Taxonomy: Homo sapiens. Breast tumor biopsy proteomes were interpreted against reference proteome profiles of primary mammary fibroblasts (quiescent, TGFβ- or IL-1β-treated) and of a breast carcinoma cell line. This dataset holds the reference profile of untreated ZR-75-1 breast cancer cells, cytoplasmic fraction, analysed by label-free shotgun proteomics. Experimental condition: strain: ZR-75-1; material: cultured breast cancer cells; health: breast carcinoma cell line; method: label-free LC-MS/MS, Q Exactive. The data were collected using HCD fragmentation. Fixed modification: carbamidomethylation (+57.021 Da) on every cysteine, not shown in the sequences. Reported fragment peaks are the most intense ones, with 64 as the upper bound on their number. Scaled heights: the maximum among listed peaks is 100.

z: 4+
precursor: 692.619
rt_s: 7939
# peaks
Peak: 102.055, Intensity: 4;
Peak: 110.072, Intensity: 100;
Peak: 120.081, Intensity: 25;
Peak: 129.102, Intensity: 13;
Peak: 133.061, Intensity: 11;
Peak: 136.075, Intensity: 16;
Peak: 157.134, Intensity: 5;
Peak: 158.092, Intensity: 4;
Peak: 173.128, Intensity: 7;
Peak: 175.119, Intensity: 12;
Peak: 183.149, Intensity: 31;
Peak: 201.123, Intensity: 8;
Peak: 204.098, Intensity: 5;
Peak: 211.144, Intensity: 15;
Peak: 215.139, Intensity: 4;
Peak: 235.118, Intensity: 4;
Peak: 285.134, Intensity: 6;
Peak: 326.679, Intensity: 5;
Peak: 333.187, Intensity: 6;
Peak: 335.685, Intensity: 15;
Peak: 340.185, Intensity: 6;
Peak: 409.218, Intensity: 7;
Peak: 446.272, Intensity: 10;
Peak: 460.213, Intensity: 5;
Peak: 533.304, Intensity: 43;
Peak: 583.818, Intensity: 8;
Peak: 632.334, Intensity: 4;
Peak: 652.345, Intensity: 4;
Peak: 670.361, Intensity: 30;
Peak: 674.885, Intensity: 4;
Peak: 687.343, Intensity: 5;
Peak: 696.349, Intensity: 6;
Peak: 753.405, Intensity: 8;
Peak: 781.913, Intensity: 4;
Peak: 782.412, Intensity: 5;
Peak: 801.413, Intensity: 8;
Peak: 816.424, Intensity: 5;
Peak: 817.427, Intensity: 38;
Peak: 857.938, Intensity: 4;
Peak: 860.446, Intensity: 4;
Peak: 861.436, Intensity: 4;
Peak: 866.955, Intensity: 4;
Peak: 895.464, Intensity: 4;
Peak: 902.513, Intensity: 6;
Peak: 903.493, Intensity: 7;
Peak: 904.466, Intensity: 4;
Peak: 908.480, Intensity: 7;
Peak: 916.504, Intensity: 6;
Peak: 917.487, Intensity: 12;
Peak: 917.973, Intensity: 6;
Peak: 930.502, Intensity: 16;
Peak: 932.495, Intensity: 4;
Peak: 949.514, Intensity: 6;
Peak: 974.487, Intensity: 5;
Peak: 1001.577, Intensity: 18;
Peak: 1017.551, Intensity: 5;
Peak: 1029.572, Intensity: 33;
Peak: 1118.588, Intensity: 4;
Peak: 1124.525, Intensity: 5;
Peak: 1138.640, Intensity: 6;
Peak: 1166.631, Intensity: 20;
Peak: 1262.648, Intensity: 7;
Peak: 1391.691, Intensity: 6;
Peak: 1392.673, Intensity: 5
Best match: SSERPLFLVHPIEGSTTVFHSLASR
Confidence in the match: confident, 99%
Other contenders: none in contention
Modifications: none
Formula: C124H195N35O37
Bond coverage: 17 of 24
Order not shown by the fragments: S1-R4, P5-L6, V18-H20, A23-S24
Marked peaks: 175.12 [y1], 333.19 [y3], 446.27 [y4], 533.30 [y5], 916.50 [y8], 1017.55 [y9], 1118.59 [y10], 1262.65 [y12], 1391.69 [y13], 696.35 [y13²⁺], 801.41 [y15²⁺], 460.21 [b4], 670.36 [b6], 335.69 [b6²⁺], 817.43 [b7], 409.22 [b7²⁺], 930.50 [b8], 1029.57 [b9], 1166.63 [b10], 583.82 [b10²⁺], 632.33 [b11²⁺], 753.41 [b13²⁺], 781.91 [b14²⁺], 158.09 [y1-NH3], 687.34 [y13-H2O²⁺], 861.44 [y16-NH3²⁺], 652.35 [b6-H2O], 326.68 [b6-H2O²⁺], 816.42 [b15-H2O²⁺], 866.96 [b16-H2O²⁺], 917.49 [b17-H2O²⁺], 917.97 [b17-NH3²⁺], 902.51 [a8], 1001.58 [a9], 1138.64 [a10], 173.13 [int. TV-CO], 183.15 [int. PL-CO], 201.12 [int. TV], 211.14 [int. PL], 235.12 [int. HP], 285.13 [int. FH], 340.19 [int. PIE], 102.06 [Imm-E], 110.07 [Imm-H], 120.08 [Imm-F], 782.41 [b14²⁺+i]